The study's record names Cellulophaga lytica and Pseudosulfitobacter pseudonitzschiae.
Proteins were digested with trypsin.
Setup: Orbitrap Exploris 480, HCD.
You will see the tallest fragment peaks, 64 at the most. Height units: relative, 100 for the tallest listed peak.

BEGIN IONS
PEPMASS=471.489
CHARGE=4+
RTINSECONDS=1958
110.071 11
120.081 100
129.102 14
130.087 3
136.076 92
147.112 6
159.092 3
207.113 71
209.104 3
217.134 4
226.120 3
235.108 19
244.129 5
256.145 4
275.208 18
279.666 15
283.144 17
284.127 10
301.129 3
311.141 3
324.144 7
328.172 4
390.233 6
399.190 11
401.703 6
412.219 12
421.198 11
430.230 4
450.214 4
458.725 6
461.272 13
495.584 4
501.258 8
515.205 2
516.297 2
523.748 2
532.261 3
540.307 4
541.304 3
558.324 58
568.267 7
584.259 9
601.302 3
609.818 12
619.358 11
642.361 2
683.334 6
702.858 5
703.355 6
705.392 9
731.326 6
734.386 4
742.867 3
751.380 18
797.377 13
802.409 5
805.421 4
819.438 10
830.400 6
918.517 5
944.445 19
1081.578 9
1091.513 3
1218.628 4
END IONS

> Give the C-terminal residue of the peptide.
Lysine, written K.

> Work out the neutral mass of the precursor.
Using (m/z − 1.00728) × 4, the mass is 1881.927 Da.

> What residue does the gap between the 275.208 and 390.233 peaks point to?
The gap equals 115.025 and corresponds to aspartate (D), which has a residue mass of 115.027.

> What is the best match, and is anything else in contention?
AYFPWHYVNFPADKK, probability 0.99

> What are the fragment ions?
  147.112 y1
  275.208 y2
  390.233 y3
  461.272 y4
  558.324 y5
  279.666 y5^2
  705.392 y6
  819.438 y7
  1081.578 y9
  1218.628 y10
  609.818 y10^2
  702.858 y11^2
  751.380 y12^2
  501.258 y12^3
  235.108 b2
  129.102 y1-H2O
  130.087 y1-NH3
  541.304 y5-NH3
  802.409 y7-NH3
  601.302 y10-NH3^2
  742.867 y12-NH3^2
  523.748 b8-H2O^2
  207.113 a2
  244.129 int. DK
  283.144 int. YF-CO
  284.127 int. PAD
  301.129 int. HY
  311.141 int. YF
  324.144 int. WH
  412.219 int. PADK
  421.198 int. PWH
  568.267 int. FPWH
  584.259 int. PWHY
  683.334 int. PWHYV
  797.377 int. PWHYVN
  110.071 H immonium
  120.081 F immonium
  136.076 Y immonium
  159.092 W immonium
  703.355 y11^2 iso1

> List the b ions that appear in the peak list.
b2.

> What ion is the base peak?
m/z 120.081: F immonium, the immonium ion of phenylalanine.